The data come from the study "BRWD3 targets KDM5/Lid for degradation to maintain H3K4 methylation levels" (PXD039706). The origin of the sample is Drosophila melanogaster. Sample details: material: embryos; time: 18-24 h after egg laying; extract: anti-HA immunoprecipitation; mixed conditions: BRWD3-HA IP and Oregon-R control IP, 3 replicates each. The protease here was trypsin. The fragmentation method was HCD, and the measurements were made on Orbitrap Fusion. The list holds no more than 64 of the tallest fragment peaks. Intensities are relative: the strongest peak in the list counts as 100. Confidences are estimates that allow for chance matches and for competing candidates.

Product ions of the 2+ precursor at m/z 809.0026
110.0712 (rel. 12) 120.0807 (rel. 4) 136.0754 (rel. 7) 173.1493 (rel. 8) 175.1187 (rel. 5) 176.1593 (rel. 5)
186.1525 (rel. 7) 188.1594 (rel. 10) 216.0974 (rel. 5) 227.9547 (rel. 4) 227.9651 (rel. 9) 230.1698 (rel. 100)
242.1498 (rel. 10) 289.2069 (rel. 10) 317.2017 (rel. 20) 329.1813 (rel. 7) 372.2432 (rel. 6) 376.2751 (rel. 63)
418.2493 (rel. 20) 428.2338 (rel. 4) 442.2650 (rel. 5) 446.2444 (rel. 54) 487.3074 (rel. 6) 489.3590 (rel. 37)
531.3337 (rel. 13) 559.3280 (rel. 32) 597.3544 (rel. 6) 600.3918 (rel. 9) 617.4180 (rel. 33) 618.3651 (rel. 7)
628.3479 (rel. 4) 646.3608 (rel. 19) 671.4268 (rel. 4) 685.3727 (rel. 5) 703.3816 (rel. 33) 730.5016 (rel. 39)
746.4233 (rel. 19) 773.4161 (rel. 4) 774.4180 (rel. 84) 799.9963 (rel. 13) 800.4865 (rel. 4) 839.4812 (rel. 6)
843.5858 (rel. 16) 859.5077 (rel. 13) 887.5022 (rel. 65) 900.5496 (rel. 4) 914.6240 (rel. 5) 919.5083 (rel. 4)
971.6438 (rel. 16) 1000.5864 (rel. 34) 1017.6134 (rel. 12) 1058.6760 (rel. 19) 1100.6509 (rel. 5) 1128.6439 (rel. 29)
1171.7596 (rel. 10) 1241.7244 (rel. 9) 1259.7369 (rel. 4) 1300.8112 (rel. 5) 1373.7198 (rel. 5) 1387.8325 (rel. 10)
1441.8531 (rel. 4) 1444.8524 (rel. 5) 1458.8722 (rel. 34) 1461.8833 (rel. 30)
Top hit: [+229.1629]-SELSGAILQLK[+229.1629] - 99%
PTMs: a TMT 6/10/11-plex tag on the N-terminus and a TMT 6/10/11-plex tag on K11
Precursor mass error: -0.5 ppm
Protein match: RNA helicase (cg3225, Q9VR29)
Protein positions: 408-418
Measured neutral mass: 1615.991 Da
Stretches of unproven order: none
Annotated peaks: y1 (376.2751), y2 (489.3590), y3 (617.4180), y4 (730.5016), y5 (843.5858), y6 (914.6240), y7 (971.6438), y8 (1058.6760), y9 (1171.7596), y10 (1300.8112), b1 (317.2017), b2 (446.2444), b3 (559.3280), b4 (646.3608), b5 (703.3816), b6 (774.4180), b7 (887.5022), b8 (1000.5864), b9 (1128.6439), b10 (1241.7244), y3-NH3 (600.3918), b2-H2O (428.2338), b4-H2O (628.3479), b5-H2O (685.3727), a1 (289.2069), a2 (418.2493), a3 (531.3337), a4 (618.3651), a6 (746.4233), a7 (859.5077), a9 (1100.6509), parent-H2O++ (799.9963), parent-NH3++ (800.4865), int SGA (216.0974), int LQ (242.1498), int LSGA (329.1813), whole tag (230.1698)